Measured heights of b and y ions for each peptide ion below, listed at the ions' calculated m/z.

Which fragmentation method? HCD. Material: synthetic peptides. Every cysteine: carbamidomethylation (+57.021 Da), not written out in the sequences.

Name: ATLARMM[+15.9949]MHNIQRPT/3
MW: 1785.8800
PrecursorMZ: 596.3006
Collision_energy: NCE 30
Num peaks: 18
120.066 125 y1+
173.092 187 b2+
217.118 312 y2+
373.219 125 y3+
433.236 375 y7++
498.756 125 y8++
501.278 437 y4+
530.248 312 b9++
587.270 687 b10++
614.362 687 y5+
643.812 62 b11++
728.405 999 y6+
751.363 187 y12++
791.390 187 b7+
807.905 312 y13++
858.429 250 y14++
865.464 250 y7+
922.431 312 b8+

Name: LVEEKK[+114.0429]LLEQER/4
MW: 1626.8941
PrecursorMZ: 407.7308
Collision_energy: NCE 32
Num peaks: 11
175.119 609 y1+
213.160 310 b2+
304.162 470 y2+
432.220 939 y3+
561.263 999 y4+
579.336 130 y8++
643.857 100 y9++
674.347 729 y5+
708.378 130 y10++
787.431 519 y6+
1029.569 150 y7+

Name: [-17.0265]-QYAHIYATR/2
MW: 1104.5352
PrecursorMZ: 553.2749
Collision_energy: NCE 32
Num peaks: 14
175.119 160 y1+
275.103 20 b2+
276.167 60 y2+
347.204 220 y3+
380.709 500 y6++
416.227 100 y7++
483.199 699 b4+
510.267 999 y4+
596.283 170 b5+
623.351 709 y5+
759.346 50 b6+
760.410 110 y6+
830.383 30 b7+
831.447 30 y7+

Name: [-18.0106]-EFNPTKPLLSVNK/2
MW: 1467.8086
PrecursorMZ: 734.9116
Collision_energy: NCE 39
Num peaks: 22
147.113 390 y1+
259.108 190 b2+
261.156 999 y2+
360.224 200 y3+
373.151 819 b3+
385.742 30 y7++
447.256 390 y4+
449.790 50 y8++
470.203 80 b4+
548.840 70 y10++
560.340 180 y5+
571.251 210 b5+
673.424 70 y6+
699.346 40 b6+
770.477 669 y7+
796.399 60 b7+
898.572 100 y8+
909.483 70 b8+
999.620 60 y9+
1022.567 20 b9+
1096.672 70 y10+
1109.599 10 b10+

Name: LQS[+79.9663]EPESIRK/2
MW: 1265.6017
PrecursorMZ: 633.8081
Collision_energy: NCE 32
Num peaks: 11
147.113 60 y1+
242.150 330 b2+
303.214 60 y2+
365.216 200 y6++
409.148 50 b3+
416.298 10 y3+
503.330 110 y4+
632.373 60 y5+
729.425 999 y6+
858.468 300 y7+
1025.466 120 y8+

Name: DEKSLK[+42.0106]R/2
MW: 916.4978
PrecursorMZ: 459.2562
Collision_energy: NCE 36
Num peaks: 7
175.119 290 y1+
245.077 40 b2+
337.221 110 y5++
345.224 140 y2+
458.309 160 y3+
545.341 999 y4+
673.436 270 y5+

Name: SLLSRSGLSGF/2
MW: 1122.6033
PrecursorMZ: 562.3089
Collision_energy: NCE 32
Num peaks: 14
166.086 739 y1+
201.123 370 b2+
223.108 360 y2+
310.140 120 y3+
314.207 40 b3+
462.251 60 y9++
557.341 50 b5+
701.394 160 b7+
723.378 80 y7+
810.410 669 y8+
814.478 330 b8+
901.510 290 b9+
923.495 999 y9+
958.532 250 b10+

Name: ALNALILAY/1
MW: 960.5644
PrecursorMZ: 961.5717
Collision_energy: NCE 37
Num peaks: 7
182.081 20 y1+
185.128 220 b2+
253.118 20 y2+
299.171 999 b3+
370.208 779 b4+
483.293 260 b5+
596.377 50 b6+

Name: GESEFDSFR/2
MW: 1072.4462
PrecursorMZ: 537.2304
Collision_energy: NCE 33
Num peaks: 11
175.119 140 y1+
187.071 559 b2+
274.103 120 b3+
322.187 70 y2+
336.161 40 y5++
403.146 20 b4+
409.219 500 y3+
524.246 480 y4+
671.315 999 y5+
800.357 260 y6+
887.389 769 y7+